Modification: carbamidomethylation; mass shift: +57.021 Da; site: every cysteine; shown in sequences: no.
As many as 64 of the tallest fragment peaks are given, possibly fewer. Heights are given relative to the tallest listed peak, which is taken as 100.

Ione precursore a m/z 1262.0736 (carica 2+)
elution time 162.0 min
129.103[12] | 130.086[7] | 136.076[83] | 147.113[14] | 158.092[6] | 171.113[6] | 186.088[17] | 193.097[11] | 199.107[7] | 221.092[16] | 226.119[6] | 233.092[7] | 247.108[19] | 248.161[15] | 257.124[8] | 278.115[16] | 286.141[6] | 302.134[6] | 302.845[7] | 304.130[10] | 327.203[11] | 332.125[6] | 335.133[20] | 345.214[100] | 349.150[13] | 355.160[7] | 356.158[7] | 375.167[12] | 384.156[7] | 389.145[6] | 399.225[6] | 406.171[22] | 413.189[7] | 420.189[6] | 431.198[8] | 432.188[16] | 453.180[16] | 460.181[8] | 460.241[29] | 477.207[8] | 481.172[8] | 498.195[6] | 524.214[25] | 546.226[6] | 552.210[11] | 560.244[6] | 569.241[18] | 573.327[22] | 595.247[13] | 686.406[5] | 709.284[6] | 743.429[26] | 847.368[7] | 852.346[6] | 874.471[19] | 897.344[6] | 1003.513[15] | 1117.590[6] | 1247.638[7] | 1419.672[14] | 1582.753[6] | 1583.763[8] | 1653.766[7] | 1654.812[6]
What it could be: {"YGYNAATEAYGDMIEMGILDPTK": "99%"}
Modified residues: none
Calculated mass: 2522.1345 Da
Precursor mass error: -0.7 ppm
Share of listed intensity explained: 73%
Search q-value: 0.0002
Source protein: Chaperonin GroEL (groEL, B4EXE2)
Neutral mass: 2522.133 Da
Peptide ends: one end was not made by the enzyme
Stretches of unproven order: Y1-G2, A6-A9, G11-D12, M13-I14
Fragment matches:
y(1)-H2O: 129.103
y(1)-NH3: 130.086
imm(Y): 136.076
y(1): 147.113
internal NA-CO: 158.092
internal GI: 171.113
internal NA: 186.088
a(2): 193.097
internal PT: 199.107
b(2): 221.092
y(2): 248.161
internal NAA: 257.124
internal YN: 278.115
internal ATE: 302.134
y(3)-H2O: 327.203
internal GYN: 335.133
y(3): 345.214
internal YNA: 349.150
a(3): 356.158
b(3): 384.156
internal GILD: 399.225
internal GYNA: 406.171
internal YNAA: 420.189
internal IEMG: 431.198
y(4): 460.241
b(4)-NH3: 481.172
b(4): 498.195
b(5)-NH3: 552.210
b(5): 569.241
y(5): 573.327
y(6): 686.406
y(7): 743.429
b(8)-H2O: 852.346
y(8): 874.471
y(9): 1003.513
y(11): 1247.638
y(13): 1419.672
y(14): 1582.753
y(14) 13C: 1583.763

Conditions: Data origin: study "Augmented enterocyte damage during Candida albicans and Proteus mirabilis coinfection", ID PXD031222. The study covers Candida albicans and Proteus mirabilis HI4320. Conditions of this sample: strain: HI4320; medium: KBM cell culture medium; treatment: none (unconditioned medium); time: 5 h. The protease used was trypsin. MS used: Q Exactive HF.